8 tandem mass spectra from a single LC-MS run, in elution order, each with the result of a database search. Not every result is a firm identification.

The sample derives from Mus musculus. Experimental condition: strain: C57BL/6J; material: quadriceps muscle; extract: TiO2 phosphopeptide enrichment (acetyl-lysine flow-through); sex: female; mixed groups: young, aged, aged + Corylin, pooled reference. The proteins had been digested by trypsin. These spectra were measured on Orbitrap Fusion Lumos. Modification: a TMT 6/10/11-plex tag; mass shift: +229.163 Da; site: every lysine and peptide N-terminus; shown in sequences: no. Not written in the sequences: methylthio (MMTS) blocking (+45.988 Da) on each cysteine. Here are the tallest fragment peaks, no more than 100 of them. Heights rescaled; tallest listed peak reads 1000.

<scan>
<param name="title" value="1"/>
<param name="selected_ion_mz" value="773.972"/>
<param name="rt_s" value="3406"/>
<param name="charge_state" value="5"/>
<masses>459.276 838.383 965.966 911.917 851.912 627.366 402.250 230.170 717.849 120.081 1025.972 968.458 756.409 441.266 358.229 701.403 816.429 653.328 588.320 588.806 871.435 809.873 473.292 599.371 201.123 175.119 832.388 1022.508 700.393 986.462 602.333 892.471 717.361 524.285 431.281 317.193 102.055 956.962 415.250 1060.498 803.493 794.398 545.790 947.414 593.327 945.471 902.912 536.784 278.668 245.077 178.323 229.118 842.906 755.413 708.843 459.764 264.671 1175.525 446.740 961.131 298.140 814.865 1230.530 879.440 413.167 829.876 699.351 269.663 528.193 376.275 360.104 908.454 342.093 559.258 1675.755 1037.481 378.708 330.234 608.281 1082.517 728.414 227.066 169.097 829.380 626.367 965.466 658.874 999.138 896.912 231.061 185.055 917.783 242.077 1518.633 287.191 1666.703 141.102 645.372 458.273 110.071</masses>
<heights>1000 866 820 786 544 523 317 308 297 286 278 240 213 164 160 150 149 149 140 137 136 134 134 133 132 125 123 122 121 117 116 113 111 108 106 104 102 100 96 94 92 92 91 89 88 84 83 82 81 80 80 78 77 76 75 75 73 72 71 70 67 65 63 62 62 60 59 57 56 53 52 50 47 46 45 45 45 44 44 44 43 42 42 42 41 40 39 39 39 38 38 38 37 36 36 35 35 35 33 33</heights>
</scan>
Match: GATPAEDDEDKDIDLFGS[-18.0106]DEEEEDKEAAR
Reliability: 0.60
Other possibilities: GATPAEDDEDKDIDLFGSD[-18.0106]EEEEDKEAAR [0.20]; GATPAEDDEDKDIDLFGSDE[-18.0106]EEEDKEAAR [0.05]
Precursor neutral mass: 3864.824 Da
Annotation for the first candidate:
| m/z | ion |
|---|---|
| 175.119 | y1 |
| 317.193 | y3 |
| 803.493 | y5 |
| 402.250 | y5²⁺ |
| 459.764 | y6²⁺ |
| 524.285 | y7²⁺ |
| 588.806 | y8²⁺ |
| 653.328 | y9²⁺ |
| 717.849 | y10²⁺ |
| 809.873 | y12²⁺ |
| 1675.755 | y13 |
| 838.383 | y13²⁺ |
| 559.258 | y13³⁺ |
| 911.917 | y14²⁺ |
| 608.281 | y14³⁺ |
| 968.458 | y15²⁺ |
| 1025.972 | y16²⁺ |
| 1082.517 | y17²⁺ |
| 879.440 | y19³⁺ |
| 917.783 | y20³⁺ |
| 999.138 | y22³⁺ |
| 1037.481 | y23³⁺ |
| 287.191 | b1 |
| 358.229 | b2 |
| 459.276 | b3 |
| 627.366 | b5 |
| 756.409 | b6 |
| 871.435 | b7 |
| 986.462 | b8 |
| 1230.530 | b10 |
| 794.398 | b11²⁺ |
| 851.912 | b12²⁺ |
| 908.454 | b13²⁺ |
| 965.966 | b14²⁺ |
| 1022.508 | b15²⁺ |
| 708.843 | y10-H2O²⁺ |
| 829.380 | y13-H2O²⁺ |
| 829.876 | y13-NH3²⁺ |
| 902.912 | y14-H2O²⁺ |
| 441.266 | b3-H2O |
| 842.906 | b12-H2O²⁺ |
| 956.962 | b14-H2O²⁺ |
| 330.234 | a2 |
| 431.281 | a3 |
| 599.371 | a5 |
| 728.414 | a6 |
| 141.102 | internal PA-CO |
| 169.097 | internal PA |
| 185.055 | internal S[-18.0106]D |
| 201.123 | internal DI-CO |
| 227.066 | internal ED-H2O |
| 229.118 | internal DI |
| 231.061 | internal DD |
| 242.077 | internal GS[-18.0106]D |
| 245.077 | internal ED |
| 298.140 | internal PAE |
| 342.093 | internal EDD-H2O |
| 360.104 | internal EDD |
| 413.167 | internal PAED |
| 473.292 | internal DK |
| 528.193 | internal PAEDD |
| 588.320 | internal DKD |
| 602.333 | internal EDK |
| 701.403 | internal DKDI |
| 717.361 | internal DEDK |
| 102.055 | Imm-E |
| 120.081 | Imm-F |
| 230.170 | whole tag |

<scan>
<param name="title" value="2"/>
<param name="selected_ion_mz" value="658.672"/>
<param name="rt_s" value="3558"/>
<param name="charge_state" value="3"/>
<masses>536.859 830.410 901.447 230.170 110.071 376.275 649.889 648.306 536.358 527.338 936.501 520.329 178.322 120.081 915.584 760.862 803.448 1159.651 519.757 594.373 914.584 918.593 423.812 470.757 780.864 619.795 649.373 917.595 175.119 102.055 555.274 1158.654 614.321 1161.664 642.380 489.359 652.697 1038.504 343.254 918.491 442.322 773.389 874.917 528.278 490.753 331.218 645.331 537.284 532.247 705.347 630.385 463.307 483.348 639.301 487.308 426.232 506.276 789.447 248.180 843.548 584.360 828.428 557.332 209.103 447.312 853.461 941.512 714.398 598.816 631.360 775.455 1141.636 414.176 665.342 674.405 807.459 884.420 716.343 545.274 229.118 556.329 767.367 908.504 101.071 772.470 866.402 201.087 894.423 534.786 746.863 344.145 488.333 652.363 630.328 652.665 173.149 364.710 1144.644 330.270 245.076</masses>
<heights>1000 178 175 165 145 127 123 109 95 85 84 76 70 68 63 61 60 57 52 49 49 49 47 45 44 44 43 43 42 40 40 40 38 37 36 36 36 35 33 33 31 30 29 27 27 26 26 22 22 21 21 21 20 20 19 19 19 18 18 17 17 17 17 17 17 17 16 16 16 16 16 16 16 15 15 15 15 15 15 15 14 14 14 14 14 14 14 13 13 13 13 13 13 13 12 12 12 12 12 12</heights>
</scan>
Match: LVW[+31.9898]FEHAGQIQNDR
Reliability: 0.90
Modified residues: dioxidation on W3
Formula: C85[13C]4H133N24[15N]O26
Calculated monoisotopic mass: 1972.9958 Da
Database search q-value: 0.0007
Precursor neutral mass: 1972.994 Da
Annotation:
| m/z | ion |
|---|---|
| 175.119 | y1 |
| 532.247 | y4 |
| 645.331 | y5 |
| 773.389 | y6 |
| 830.410 | y7 |
| 901.447 | y8 |
| 1038.504 | y9 |
| 519.757 | y9²⁺ |
| 343.254 | b1 |
| 442.322 | b2 |
| 807.459 | b4 |
| 936.501 | b5 |
| 537.284 | b6²⁺ |
| 665.342 | b9²⁺ |
| 884.420 | y8-NH3 |
| 642.380 | b3-H2O |
| 789.447 | b4-H2O |
| 918.491 | b5-H2O |
| 528.278 | b6-H2O²⁺ |
| 908.504 | a5 |
| 652.665 | precursor-H2O³⁺ |
| 414.176 | internal FEH |
| 101.071 | Imm-Q |
| 102.055 | Imm-E |
| 110.071 | Imm-H |
| 120.081 | Imm-F |
| 230.170 | whole tag |

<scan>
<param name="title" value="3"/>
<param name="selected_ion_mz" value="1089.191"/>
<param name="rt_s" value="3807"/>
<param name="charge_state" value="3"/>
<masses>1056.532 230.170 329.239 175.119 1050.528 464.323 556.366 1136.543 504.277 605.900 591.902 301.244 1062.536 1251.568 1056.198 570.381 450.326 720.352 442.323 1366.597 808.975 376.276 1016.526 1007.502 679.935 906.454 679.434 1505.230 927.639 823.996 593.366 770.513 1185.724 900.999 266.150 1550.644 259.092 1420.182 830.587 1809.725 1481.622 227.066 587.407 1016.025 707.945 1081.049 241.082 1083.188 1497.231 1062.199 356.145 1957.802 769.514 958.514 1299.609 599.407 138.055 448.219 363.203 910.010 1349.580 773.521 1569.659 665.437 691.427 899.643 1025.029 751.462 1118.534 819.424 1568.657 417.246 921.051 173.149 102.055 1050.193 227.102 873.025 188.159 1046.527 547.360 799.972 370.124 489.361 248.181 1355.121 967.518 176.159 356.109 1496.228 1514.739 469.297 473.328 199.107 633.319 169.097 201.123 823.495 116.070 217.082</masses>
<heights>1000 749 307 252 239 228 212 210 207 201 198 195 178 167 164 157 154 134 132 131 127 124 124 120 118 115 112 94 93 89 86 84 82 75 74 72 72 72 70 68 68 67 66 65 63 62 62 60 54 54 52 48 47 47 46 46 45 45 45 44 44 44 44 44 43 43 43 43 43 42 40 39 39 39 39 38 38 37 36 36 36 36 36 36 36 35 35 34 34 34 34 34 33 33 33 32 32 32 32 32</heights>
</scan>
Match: VLQKPSVFGSDSDDDET[+79.9663]SVSESLQ[+0.9840]R at M+1
Reliability: 0.90
Modified residues: phosphorylation on T17 and deamidation on Q24
Formula: C129[13C]8H221N32[15N]2O55P
Calculated monoisotopic mass: 3263.5488 Da
Precursor neutral mass: 3264.551 Da (M+1 peak)
Annotation:
| m/z | ion |
|---|---|
| 175.119 | y1 |
| 417.246 | y3 |
| 504.277 | y4 |
| 633.319 | y5 |
| 720.352 | y6 |
| 819.424 | y7 |
| 906.454 | y8 |
| 329.239 | b1 |
| 442.323 | b2 |
| 570.381 | b3 |
| 927.639 | b4 |
| 464.323 | b4²⁺ |
| 556.366 | b6²⁺ |
| 605.900 | b7²⁺ |
| 679.434 | b8²⁺ |
| 707.945 | b9²⁺ |
| 751.462 | b10²⁺ |
| 808.975 | b11²⁺ |
| 910.010 | b13²⁺ |
| 967.518 | b14²⁺ |
| 1025.029 | b15²⁺ |
| 1118.534 | y10-H3PO4 |
| 1550.644 | y14-H3PO4 |
| 1809.725 | y17-H3PO4 |
| 547.360 | b6-H2O²⁺ |
| 799.972 | b11-H2O²⁺ |
| 900.999 | b13-H2O²⁺ |
| 958.514 | b14-H2O²⁺ |
| 1016.025 | b15-H2O²⁺ |
| 1016.526 | b15-NH3²⁺ |
| 1081.049 | b16-NH3²⁺ |
| 301.244 | a1 |
| 899.643 | a4 |
| 1056.198 | precursor-H3PO4³⁺ |
| 1083.188 | precursor-NH3³⁺ |
| 599.407 | internal LQK |
| 102.055 | Imm-E |
| 230.170 | whole tag |
| 679.935 | b8²⁺ isotope |
| 1056.532 | precursor-H3PO4³⁺ isotope |

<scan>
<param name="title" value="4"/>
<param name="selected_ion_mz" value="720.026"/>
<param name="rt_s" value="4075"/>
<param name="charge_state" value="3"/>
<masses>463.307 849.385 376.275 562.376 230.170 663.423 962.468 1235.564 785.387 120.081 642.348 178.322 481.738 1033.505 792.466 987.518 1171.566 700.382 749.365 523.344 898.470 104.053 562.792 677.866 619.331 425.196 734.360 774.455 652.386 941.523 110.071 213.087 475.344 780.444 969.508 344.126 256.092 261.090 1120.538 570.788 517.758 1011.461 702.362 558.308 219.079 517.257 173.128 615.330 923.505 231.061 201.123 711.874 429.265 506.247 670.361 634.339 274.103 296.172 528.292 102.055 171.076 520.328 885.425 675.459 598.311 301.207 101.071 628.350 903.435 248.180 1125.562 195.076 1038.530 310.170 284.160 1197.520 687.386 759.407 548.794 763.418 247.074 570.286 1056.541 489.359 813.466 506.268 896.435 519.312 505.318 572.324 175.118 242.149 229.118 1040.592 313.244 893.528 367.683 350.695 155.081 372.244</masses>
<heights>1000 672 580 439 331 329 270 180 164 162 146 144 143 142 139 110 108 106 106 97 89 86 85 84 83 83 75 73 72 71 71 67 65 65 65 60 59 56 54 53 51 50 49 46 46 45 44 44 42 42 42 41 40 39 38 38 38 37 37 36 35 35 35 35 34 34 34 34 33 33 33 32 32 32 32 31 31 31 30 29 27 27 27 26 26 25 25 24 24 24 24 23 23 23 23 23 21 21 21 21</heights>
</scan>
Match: M[+15.9949]EIDDLASN[+0.9840]METVSK
Reliability: 0.99
Modified residues: oxidation on M1 and deamidation on N9
Formula: C84[13C]8H154N18[15N]2O34S2
Calculated monoisotopic mass: 2157.0587 Da
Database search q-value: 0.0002
Precursor neutral mass: 2157.056 Da
Annotation:
| m/z | ion |
|---|---|
| 376.275 | y1 |
| 463.307 | y2 |
| 562.376 | y3 |
| 663.423 | y4 |
| 792.466 | y5 |
| 923.505 | y6 |
| 1038.530 | y7 |
| 1125.562 | y8 |
| 506.247 | b2 |
| 619.331 | b3 |
| 734.360 | b4 |
| 849.385 | b5 |
| 962.468 | b6 |
| 1033.505 | b7 |
| 1120.538 | b8 |
| 1235.564 | b9 |
| 774.455 | y5-H2O |
| 670.361 | b4-CH4SO |
| 785.387 | b5-CH4SO |
| 898.470 | b6-CH4SO |
| 969.508 | b7-CH4SO |
| 1056.541 | b8-CH4SO |
| 1171.566 | b9-CH4SO |
| 173.128 | internal TV-CO |
| 201.123 | internal TV |
| 219.079 | internal N[+0.9840]M-CO |
| 229.118 | internal ID |
| 231.061 | internal DD |
| 247.074 | internal N[+0.9840]M |
| 256.092 | internal ASN[+0.9840]-H2O |
| 261.090 | internal ME |
| 274.103 | internal ASN[+0.9840] |
| 102.055 | Imm-E |
| 104.053 | Imm-M |
| 230.170 | whole tag |

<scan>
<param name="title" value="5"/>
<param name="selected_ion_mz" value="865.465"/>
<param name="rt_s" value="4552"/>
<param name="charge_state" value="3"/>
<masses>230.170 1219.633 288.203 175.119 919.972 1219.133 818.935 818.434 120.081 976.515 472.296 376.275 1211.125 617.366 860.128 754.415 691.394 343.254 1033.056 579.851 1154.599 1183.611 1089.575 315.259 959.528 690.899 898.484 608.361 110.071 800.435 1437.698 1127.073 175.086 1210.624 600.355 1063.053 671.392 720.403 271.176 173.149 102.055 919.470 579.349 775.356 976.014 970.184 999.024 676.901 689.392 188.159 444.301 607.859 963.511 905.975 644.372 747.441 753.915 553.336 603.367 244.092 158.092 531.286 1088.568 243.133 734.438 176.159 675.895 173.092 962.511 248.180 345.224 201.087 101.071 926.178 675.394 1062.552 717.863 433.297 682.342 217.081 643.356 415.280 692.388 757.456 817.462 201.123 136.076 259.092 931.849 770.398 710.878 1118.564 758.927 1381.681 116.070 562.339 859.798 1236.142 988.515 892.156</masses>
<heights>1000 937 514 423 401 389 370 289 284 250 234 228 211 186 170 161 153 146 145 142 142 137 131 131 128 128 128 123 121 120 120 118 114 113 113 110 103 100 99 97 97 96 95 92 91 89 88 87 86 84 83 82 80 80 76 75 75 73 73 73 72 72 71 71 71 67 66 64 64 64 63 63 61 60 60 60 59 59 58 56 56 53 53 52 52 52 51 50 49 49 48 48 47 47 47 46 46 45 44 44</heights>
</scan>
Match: LEQAEKGYEEW[+15.9949]LLNEIR
Reliability: 0.90
Modified residues: oxidation on W11
Formula: C111[13C]8H186N26[15N]2O36
Calculated monoisotopic mass: 2593.3794 Da
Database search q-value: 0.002
Precursor neutral mass: 2593.373 Da
Annotation:
| m/z | ion |
|---|---|
| 175.119 | y1 |
| 288.203 | y2 |
| 531.286 | y4 |
| 644.372 | y5 |
| 757.456 | y6 |
| 959.528 | y7 |
| 1088.568 | y8 |
| 1437.698 | y11 |
| 962.511 | y13²⁺ |
| 343.254 | b1 |
| 472.296 | b2 |
| 600.355 | b3 |
| 671.392 | b4 |
| 800.435 | b5 |
| 579.349 | b6²⁺ |
| 607.859 | b7²⁺ |
| 689.392 | b8²⁺ |
| 753.915 | b9²⁺ |
| 818.434 | b10²⁺ |
| 919.470 | b11²⁺ |
| 976.014 | b12²⁺ |
| 1089.575 | b14²⁺ |
| 158.092 | y1-NH3 |
| 271.176 | y2-NH3 |
| 315.259 | a1 |
| 444.301 | a2 |
| 859.798 | precursor-NH3³⁺ |
| 101.071 | Imm-Q |
| 102.055 | Imm-E |
| 136.076 | Imm-Y |
| 230.170 | whole tag |
| 608.361 | b7²⁺ isotope |
| 818.935 | b10²⁺ isotope |

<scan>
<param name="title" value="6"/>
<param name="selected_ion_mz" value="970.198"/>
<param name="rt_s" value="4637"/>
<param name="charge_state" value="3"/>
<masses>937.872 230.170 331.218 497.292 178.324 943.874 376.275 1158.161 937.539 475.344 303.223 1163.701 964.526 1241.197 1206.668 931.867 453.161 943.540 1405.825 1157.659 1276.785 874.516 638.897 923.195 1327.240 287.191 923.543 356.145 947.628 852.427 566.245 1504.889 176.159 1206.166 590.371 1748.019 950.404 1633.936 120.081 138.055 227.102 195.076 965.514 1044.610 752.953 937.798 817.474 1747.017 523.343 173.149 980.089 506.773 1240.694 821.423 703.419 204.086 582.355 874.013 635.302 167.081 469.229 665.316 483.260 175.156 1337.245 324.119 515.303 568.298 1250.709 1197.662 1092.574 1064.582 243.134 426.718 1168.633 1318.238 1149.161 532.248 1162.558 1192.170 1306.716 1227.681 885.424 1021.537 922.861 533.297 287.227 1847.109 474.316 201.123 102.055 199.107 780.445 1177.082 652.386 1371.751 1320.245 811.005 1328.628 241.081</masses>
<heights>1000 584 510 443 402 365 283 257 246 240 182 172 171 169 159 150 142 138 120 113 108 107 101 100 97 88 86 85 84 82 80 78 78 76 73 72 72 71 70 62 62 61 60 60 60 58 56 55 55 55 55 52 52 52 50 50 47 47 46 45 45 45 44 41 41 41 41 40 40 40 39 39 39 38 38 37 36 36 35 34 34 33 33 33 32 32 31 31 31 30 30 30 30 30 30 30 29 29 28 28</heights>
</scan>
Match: TPS[+79.9663]PQ[+0.9840]EIVLEVELSEKDVK
Reliability: 0.90
Modified residues: phosphorylation on S3 and deamidation on Q5
Formula: C118[13C]12H218N24[15N]3O44P
Calculated monoisotopic mass: 2907.5702 Da
Precursor neutral mass: 2907.572 Da
Annotation:
| m/z | ion |
|---|---|
| 376.275 | y1 |
| 475.344 | y2 |
| 590.371 | y3 |
| 947.628 | y4 |
| 474.316 | y4²⁺ |
| 1163.701 | y6 |
| 582.355 | y6²⁺ |
| 1276.785 | y7 |
| 638.897 | y7²⁺ |
| 1405.825 | y8 |
| 703.419 | y8²⁺ |
| 1504.889 | y9 |
| 752.953 | y9²⁺ |
| 1633.936 | y10 |
| 817.474 | y10²⁺ |
| 1747.017 | y11 |
| 874.013 | y11²⁺ |
| 923.543 | y12²⁺ |
| 980.089 | y13²⁺ |
| 1044.610 | y14²⁺ |
| 1157.659 | y16²⁺ |
| 331.218 | b1 |
| 950.404 | b6 |
| 1162.558 | b8 |
| 1192.170 | y17-H3PO4²⁺ |
| 1240.694 | y18-H3PO4²⁺ |
| 497.292 | b3-H3PO4 |
| 852.427 | b6-H3PO4 |
| 965.514 | b7-H3PO4 |
| 1064.582 | b8-H3PO4 |
| 1306.716 | b10-H3PO4 |
| 1168.633 | b17-H3PO4²⁺ |
| 303.223 | a1 |
| 937.539 | precursor-H3PO4³⁺ |
| 964.526 | precursor-NH3³⁺ |
| 199.107 | internal PQ[+0.9840]-CO |
| 201.123 | internal LS |
| 227.102 | internal PQ[+0.9840] |
| 243.134 | internal EI |
| 356.145 | internal PQ[+0.9840]E |
| 469.229 | internal PQ[+0.9840]EI |
| 568.298 | internal PQ[+0.9840]EIV |
| 102.055 | Imm-E |
| 230.170 | whole tag |
| 1158.161 | y16²⁺ isotope |
| 1748.019 | y11 isotope |

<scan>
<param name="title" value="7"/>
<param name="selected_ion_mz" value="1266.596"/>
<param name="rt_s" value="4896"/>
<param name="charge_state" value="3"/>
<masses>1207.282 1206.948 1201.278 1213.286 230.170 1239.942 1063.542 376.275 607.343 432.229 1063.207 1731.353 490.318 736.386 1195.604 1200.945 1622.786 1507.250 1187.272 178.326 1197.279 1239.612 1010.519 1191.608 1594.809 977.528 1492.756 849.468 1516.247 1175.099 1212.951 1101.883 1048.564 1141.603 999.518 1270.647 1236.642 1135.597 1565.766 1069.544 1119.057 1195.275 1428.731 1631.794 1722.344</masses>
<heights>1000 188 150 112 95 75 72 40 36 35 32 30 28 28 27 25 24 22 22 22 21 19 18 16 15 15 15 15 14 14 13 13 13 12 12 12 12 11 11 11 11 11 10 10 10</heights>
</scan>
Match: SDLS[+79.9663]RELEEIS[+79.9663]ERLEEAGGATSAQVEMNK at M+1
Reliability: 0.80
Other possibilities: S[+79.9663]DLSRELEEIS[+79.9663]ERLEEAGGATSAQVEMNK at M+1 [0.05]; anything else [0.15]
Precursor neutral mass: 3796.766 Da (M+1 peak)
Annotation for the first candidate:
| m/z | ion |
|---|---|
| 376.275 | y1 |
| 490.318 | y2 |
| 849.468 | y5 |
| 977.528 | y6 |
| 1048.564 | y7 |
| 1135.597 | y8 |
| 1236.642 | y9 |
| 1492.756 | y13 |
| 1010.519 | y17²⁺ |
| 432.229 | b2 |
| 1141.603 | b8-H3PO4 |
| 1270.647 | b9-H3PO4 |
| 230.170 | whole tag |

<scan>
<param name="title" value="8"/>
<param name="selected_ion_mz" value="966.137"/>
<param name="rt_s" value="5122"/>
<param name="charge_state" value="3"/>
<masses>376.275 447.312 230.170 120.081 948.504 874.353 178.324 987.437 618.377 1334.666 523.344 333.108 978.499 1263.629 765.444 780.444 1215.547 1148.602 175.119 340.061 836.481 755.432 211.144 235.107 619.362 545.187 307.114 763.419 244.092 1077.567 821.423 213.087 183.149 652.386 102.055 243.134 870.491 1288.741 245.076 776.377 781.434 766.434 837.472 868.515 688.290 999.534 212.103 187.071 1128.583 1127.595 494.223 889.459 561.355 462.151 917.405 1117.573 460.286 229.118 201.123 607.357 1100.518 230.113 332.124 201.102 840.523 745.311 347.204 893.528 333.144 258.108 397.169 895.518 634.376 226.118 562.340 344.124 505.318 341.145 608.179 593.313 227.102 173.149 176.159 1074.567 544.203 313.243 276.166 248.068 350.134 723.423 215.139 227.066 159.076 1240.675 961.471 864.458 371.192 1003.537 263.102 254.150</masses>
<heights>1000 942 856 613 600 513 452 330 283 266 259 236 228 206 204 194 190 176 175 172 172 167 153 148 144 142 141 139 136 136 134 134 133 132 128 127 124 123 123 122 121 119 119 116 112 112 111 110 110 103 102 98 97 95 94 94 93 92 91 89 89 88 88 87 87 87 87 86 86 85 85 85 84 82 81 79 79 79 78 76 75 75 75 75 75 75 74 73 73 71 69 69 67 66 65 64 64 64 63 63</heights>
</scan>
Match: S[+79.9663]YGAGELLDFSLADAVNQEFLATR
Reliability: 0.70
Other possibilities: SY[+79.9663]GAGELLDFSLADAVNQEFLATR [0.30]
Precursor neutral mass: 2895.389 Da
Annotation for the first candidate:
| m/z | ion |
|---|---|
| 175.119 | y1 |
| 276.166 | y2 |
| 347.204 | y3 |
| 460.286 | y4 |
| 607.357 | y5 |
| 864.458 | y7 |
| 978.499 | y8 |
| 1077.567 | y9 |
| 1148.602 | y10 |
| 1263.629 | y11 |
| 1334.666 | y12 |
| 397.169 | b1 |
| 688.290 | b4 |
| 745.311 | b5 |
| 874.353 | b6 |
| 987.437 | b7 |
| 1100.518 | b8 |
| 1215.547 | b9 |
| 961.471 | y8-NH3 |
| 776.377 | b6-H3PO4 |
| 889.459 | b7-H3PO4 |
| 1117.573 | b9-H3PO4 |
| 258.108 | internal AGE |
| 332.124 | internal DFS-H2O |
| 350.134 | internal DFS |
| 371.192 | internal AGEL |
| 102.055 | Imm-E |
| 120.081 | Imm-F |
| 230.170 | whole tag |